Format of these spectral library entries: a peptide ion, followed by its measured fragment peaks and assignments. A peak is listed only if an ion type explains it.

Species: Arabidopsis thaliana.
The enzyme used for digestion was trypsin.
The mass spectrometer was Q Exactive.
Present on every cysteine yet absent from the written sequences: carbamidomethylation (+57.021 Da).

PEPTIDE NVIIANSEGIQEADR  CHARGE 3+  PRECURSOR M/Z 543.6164
361.178[279] y3
440.297[133] b4
490.223[493] y4
511.334[90] b5
601.255[330] y5-NH3
618.288[999] y5
694.385[65] b7-H2O
712.409[60] b7
731.377[166] y6
771.374[55] y7-NH3
788.396[948] y7
881.446[110] b9-NH3
898.454[111] b9
917.436[231] y8
1004.467[271] y9
1118.524[278] y10
1172.524[135] y11-NH3
1189.555[564] y11
Estimated confidence: confident